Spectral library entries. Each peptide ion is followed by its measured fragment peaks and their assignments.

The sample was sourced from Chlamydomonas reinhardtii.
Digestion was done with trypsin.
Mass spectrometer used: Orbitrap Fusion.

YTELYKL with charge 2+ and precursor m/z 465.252
129.102 = 35
136.076 = 100 Imm-Y
171.149 = 16
173.128 = 7
175.119 = 16
187.108 = 85
192.102 = 24
199.180 = 30
215.102 = 37
223.063 = 7
227.175 = 11
231.097 = 13
237.123 = 34 a2
247.107 = 7 b2-H2O
260.197 = 32 y2
265.118 = 13 b2
289.161 = 7
292.165 = 22
314.171 = 15
321.131 = 10
344.181 = 14 TEL internal
355.069 = 23
360.028 = 8
362.025 = 14
403.229 = 17
418.204 = 9
423.260 = 9 y3
430.089 = 7
432.084 = 19
456.248 = 7 precursor-H2O^2
516.313 = 61
536.345 = 9 y4
604.284 = 21
615.382 = 63
660.829 = 8
665.387 = 24 y5
703.352 = 33
714.451 = 50
766.434 = 17 y6
816.438 = 7
Assignment confidence: 99%

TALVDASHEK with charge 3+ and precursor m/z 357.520
110.071 = 25 Imm-H
115.039 = 21
129.102 = 20 y1-H2O
130.086 = 19 y1-NH3
136.076 = 16
143.118 = 15
145.097 = 81 a2
147.113 = 20 y1
148.060 = 21
150.772 = 21
150.777 = 16
150.786 = 30
150.791 = 16
150.795 = 27
150.800 = 15
157.133 = 32
173.092 = 21 b2
185.165 = 59
189.746 = 16
197.128 = 16
226.155 = 19
249.600 = 15
267.108 = 26
283.263 = 24
285.009 = 22
287.006 = 100
288.005 = 19
292.759 = 15
296.251 = 15
336.539 = 16
354.140 = 18 SHE internal
410.860 = 15
413.215 = 16 y3
455.740 = 15
500.246 = 28 y4
523.284 = 19
571.283 = 32 y5
581.246 = 15
619.459 = 15
686.310 = 51 y6
Assignment confidence: 99%

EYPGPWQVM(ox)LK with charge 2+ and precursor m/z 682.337
120.081 = 23
127.087 = 10 PG-CO internal
129.102 = 11 y1-H2O
136.076 = 11 Imm-Y
147.113 = 9 y1
155.081 = 11 PG internal
247.107 = 10
260.197 = 7 y2
265.117 = 43 a2
315.203 = 25
407.230 = 10 y3
427.250 = 7 y7-CH4SO^2
459.251 = 45 y7^2
504.285 = 25 y9-CH4SO^2
506.304 = 11 y4
536.286 = 100 y9^2
634.355 = 19 y5
820.436 = 20 y6
917.495 = 11 y7
974.507 = 29 y8
1007.562 = 23 y9-CH4SO
1071.571 = 21 y9
Assignment confidence: 99%

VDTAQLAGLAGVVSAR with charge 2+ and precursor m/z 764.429
173.486 = 12
298.140 = 14 b3-H2O
308.305 = 7
313.187 = 11 AQL internal
333.188 = 9 y3
347.667 = 7
352.890 = 7
369.177 = 12 b4-H2O
373.277 = 7
387.187 = 7 b4
416.176 = 9 DTAQ internal
432.255 = 8 y4
515.246 = 11 b5
529.260 = 9
583.305 = 8
588.346 = 33 y6
614.806 = 7
623.527 = 7
628.329 = 12 b6
633.623 = 7
643.632 = 7
649.473 = 8
659.383 = 36 y7
736.932 = 7
803.338 = 7
829.488 = 100 y9
839.961 = 7
884.811 = 7
900.526 = 80 y10
992.465 = 8
1000.798 = 7
1013.610 = 40 y11
1027.937 = 8
1141.668 = 24 y12
1213.716 = 7
1286.116 = 7
1296.367 = 7
1301.717 = 7
1333.467 = 7
1483.616 = 7
Assignment confidence: 99%

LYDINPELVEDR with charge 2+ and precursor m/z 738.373
136.075 = 17 Imm-Y
150.774 = 8
150.788 = 10
175.119 = 15 y1
201.123 = 13
249.159 = 40 a2
259.900 = 7
277.154 = 13 b2
281.806 = 7
282.034 = 8
282.806 = 7
302.480 = 7
392.181 = 40 b3
419.187 = 8 y3
429.221 = 7 y7^2
477.270 = 8
539.277 = 7
563.927 = 8
668.292 = 7
680.102 = 7
715.759 = 7
767.890 = 8
789.707 = 7
857.436 = 100 y7
858.395 = 7
876.462 = 10
937.977 = 7
955.452 = 8
971.481 = 50 y8
1004.187 = 7
1005.304 = 8
1017.559 = 7
1074.137 = 7
1084.562 = 11 y9
1120.413 = 7
1177.281 = 7
1199.590 = 31 y10
1202.362 = 7
1221.661 = 8
1383.082 = 7
Assignment confidence: 99%

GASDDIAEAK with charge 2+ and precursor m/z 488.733
129.102 = 19 y1-H2O
175.119 = 19
199.180 = 29
228.558 = 19
245.982 = 25
266.766 = 20
270.716 = 21
303.429 = 20
318.093 = 30 SDD internal
318.313 = 19
382.207 = 19
382.709 = 29
418.229 = 39 y4
430.000 = 19
445.372 = 20
451.218 = 25 y9-H2O^2
461.373 = 20
466.276 = 100
470.738 = 23
479.252 = 43
479.728 = 29 precursor-H2O^2
485.247 = 20
519.289 = 19
531.312 = 29 y5
602.142 = 19
613.128 = 19
616.990 = 30
638.896 = 20
646.340 = 47 y6
672.110 = 19
726.882 = 21
747.401 = 30
749.307 = 37
761.367 = 22 y7
820.434 = 36
821.431 = 42
848.400 = 64 y8
887.334 = 19
940.847 = 20
982.098 = 20
Assignment confidence: 99%